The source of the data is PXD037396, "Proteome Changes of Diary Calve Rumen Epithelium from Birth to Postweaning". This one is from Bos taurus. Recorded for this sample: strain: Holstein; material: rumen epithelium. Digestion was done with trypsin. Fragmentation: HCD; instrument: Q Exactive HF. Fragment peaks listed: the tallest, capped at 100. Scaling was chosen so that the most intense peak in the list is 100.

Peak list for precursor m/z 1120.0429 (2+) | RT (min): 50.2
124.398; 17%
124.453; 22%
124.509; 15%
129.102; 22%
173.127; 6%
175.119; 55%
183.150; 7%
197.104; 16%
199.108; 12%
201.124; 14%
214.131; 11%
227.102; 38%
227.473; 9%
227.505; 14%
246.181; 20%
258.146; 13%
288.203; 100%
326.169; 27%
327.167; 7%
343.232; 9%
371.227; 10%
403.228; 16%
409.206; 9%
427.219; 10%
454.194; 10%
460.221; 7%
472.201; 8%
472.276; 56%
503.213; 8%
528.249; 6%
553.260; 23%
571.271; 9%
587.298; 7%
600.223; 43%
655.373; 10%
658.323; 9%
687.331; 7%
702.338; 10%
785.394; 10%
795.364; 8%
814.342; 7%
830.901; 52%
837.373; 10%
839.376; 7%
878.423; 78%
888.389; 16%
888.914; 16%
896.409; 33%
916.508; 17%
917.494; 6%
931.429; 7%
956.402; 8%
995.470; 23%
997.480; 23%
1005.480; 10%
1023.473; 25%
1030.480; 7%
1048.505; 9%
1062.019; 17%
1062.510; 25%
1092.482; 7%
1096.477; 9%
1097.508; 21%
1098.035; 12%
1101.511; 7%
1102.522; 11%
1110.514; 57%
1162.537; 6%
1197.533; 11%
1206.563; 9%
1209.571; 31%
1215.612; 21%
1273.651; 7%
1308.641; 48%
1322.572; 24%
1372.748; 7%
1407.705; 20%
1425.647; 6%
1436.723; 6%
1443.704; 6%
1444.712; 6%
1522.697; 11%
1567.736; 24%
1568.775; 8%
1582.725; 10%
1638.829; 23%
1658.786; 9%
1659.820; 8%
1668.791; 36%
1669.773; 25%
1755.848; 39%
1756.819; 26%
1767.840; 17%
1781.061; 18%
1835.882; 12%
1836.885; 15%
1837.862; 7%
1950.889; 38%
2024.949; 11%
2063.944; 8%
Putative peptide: SGTPEVTC[+57.0215]VVVDVGHDDPEVK
Match confidence: strong
Molecular formula: C94H151N25O36S | Mass error: +10.6 ppm | Share of listed intensity explained: 31% | Bonds covered: 15 of 20 | Taxon: Bos taurus | Observed mass: 2238.071 Da | Order not fixed by the main ion series: S1-T3, P4-E5, P18-E19, V20-K21
Peaks accounted for: y1-H2O 129.10, y2 246.18, internal PEV 326.17, internal TPEV 427.22, b5-H2O 454.19, internal VTC[+57.0215]V 460.22, b5 472.20, y4 472.28, b6-H2O 553.26, b6 571.27, y5 587.30, y6 702.34, b8-H2O 814.34, y7 839.38, y8 896.41, b9 931.43, y9 995.47, y18++ 997.48, b10 1030.48, y10-H2O 1092.48, y10 1110.51, y11 1209.57, y12 1308.64, y13 1407.71, y14 1567.74, y15 1668.79, y16 1767.84